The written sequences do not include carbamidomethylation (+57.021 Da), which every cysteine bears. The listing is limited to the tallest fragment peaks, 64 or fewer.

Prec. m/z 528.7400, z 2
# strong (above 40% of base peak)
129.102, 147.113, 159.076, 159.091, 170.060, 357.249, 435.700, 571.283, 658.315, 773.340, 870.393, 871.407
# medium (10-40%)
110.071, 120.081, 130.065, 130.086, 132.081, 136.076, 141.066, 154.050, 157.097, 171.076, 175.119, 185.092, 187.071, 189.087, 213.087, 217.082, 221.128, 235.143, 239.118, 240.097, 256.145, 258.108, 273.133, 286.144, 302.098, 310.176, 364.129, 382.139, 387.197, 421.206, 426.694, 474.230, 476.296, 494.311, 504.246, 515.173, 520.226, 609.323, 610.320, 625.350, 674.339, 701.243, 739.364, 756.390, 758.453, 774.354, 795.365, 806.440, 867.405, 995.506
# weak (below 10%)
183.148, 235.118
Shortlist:
- WPDSPSPDR: 0.99
Mods: none; Formula: C46H65N13O16; Mass error: -1.7 ppm; Cleavages seen: 7 of 8; Protein: Zinc finger C3HC-type protein 1 (ZC3HC1, Q86WB0); Protein positions: 158-166; Species: Homo sapiens; Residues the ladder does not order: P7-D8
Ion assignments: {"W immonium": 159.091, "y1": 175.119, "a2": 256.145, "y5^2": 286.144, "y3": 387.197, "y8-H2O^2": 426.694, "y8^2": 435.700, "y4": 474.230, "precursor-NH3^2": 520.226, "y5": 571.283, "y6": 658.315, "y7": 773.340, "y8": 870.393}

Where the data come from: The sample derives from Homo sapiens. Fragmentation used: HCD.